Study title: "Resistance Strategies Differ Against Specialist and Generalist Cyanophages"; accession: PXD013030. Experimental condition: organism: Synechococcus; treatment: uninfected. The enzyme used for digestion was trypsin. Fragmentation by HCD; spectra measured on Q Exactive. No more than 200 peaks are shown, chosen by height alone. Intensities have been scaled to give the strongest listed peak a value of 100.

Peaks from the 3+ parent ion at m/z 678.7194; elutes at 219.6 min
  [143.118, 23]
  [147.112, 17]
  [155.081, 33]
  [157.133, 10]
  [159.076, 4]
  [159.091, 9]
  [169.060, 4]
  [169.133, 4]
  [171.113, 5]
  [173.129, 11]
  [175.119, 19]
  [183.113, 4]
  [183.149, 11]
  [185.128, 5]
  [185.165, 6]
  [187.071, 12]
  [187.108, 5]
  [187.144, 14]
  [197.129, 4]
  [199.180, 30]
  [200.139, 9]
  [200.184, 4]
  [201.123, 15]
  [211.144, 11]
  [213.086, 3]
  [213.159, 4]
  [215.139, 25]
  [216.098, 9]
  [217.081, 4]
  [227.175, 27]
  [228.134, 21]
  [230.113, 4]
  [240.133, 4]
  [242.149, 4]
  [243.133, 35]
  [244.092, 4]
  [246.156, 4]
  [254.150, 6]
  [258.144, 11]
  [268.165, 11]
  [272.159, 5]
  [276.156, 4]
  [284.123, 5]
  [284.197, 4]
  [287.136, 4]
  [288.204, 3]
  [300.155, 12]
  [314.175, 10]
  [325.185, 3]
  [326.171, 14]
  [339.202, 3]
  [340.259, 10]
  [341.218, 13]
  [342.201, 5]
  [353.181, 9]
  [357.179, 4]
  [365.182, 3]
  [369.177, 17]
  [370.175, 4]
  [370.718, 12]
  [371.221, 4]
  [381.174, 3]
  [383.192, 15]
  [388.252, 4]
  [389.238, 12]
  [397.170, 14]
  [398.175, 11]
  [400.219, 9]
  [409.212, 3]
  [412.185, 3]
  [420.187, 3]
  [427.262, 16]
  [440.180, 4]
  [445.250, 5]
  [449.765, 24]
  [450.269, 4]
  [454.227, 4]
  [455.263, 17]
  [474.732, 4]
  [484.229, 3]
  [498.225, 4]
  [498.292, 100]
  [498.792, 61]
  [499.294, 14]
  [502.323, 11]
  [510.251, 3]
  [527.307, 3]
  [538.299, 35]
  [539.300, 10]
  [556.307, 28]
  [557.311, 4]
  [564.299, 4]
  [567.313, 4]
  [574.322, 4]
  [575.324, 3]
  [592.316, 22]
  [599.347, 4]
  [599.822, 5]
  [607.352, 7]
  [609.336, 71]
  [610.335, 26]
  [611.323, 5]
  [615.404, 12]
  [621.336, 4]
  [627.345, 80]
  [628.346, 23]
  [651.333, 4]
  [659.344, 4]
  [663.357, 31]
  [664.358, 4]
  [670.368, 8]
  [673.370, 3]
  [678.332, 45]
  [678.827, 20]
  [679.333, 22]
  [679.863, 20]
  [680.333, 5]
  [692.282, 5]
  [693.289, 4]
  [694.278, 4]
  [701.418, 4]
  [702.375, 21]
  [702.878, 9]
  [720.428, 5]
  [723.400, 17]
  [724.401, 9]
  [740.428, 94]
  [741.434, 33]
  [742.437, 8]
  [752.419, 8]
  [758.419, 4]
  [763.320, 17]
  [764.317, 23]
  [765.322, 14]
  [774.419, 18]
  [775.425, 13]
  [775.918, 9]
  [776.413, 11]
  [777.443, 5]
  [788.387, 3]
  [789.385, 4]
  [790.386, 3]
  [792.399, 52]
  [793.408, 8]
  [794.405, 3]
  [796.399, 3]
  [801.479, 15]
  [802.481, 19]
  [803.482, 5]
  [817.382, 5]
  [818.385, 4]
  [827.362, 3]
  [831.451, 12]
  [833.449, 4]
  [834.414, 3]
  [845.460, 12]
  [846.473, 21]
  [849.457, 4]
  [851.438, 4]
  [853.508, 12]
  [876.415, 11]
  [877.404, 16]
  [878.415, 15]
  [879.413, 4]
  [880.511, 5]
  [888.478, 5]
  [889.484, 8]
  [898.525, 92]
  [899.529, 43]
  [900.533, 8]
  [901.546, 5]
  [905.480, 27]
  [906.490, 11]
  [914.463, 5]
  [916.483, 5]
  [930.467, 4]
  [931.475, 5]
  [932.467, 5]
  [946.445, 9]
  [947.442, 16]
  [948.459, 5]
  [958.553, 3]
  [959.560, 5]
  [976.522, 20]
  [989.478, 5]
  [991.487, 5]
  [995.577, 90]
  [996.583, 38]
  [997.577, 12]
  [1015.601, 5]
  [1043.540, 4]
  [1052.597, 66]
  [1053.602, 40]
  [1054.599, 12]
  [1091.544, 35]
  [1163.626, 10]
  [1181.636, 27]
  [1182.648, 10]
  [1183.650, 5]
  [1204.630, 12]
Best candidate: [Carbamidomethyl]-IGLNTALLEGPPGELLIEK
Probability correct: 90%
Close rivals: n/a
Molecular formula: C92H156N22O29 | Calculated monoisotopic mass: 2033.1409 Da | Precursor mass error: -2.2 ppm | Share of listed intensity explained: 55% | Neutral mass: 2033.136 Da | Stretches of unproven order: P12-E14
Assigned peaks:
* 143.12 = a1
* 147.11 = y1
* 155.08 = int. GP
* 157.13 = int. AL-CO
* 159.08 = int. EG-CO
* 169.06 = int. EG-H2O
* 171.11 = b1
* 185.13 = int. AL
* 187.07 = int. EG
* 199.18 = int. LL-CO
* 200.14 = a2
* 200.18 = int. LL-CO 13C
* 215.14 = int. LE-CO
* 216.10 = int. NT
* 227.18 = int. LL
* 228.13 = b2
* 243.13 = int. LE
* 258.14 = y2-H2O
* 276.16 = y2
* 284.12 = int. EGP
* 287.14 = int. NTA
* 300.16 = int. LEG
* 340.26 = int. LLI
* 341.22 = b3
* 381.17 = int. EGPP
* 389.24 = y3
* 400.22 = int. LNTA
* 449.77 = y8++
* 450.27 = y8++ 13C
* 455.26 = b4
* 498.29 = y9++
* 498.79 = y9++ 13C
* 499.29 = y9++ 13C2
* 502.32 = y4
* 538.30 = b5-H2O
* 539.30 = b5-H2O 13C
* 556.31 = b5
* 557.31 = b5 13C
* 599.35 = a6
* 609.34 = b6-H2O
* 610.34 = b6-H2O 13C
* 615.40 = y5
* 627.35 = b6
* 628.35 = b6 13C
* 723.40 = b7-NH3
* 724.40 = b7-NH3 13C
* 740.43 = b7
* 741.43 = b7 13C
* 742.44 = b7 13C2
* 853.51 = b8
* 880.51 = y8-H2O
* 898.53 = y8
* 899.53 = y8 13C
* 900.53 = y8 13C2
* 995.58 = y9
* 996.58 = y9 13C
* 1052.60 = y10
* 1053.60 = y10 13C
* 1054.60 = y10 13C2
* 1163.63 = y11-H2O
* 1181.64 = y11
* 1182.65 = y11 13C
* 1183.65 = y11 13C2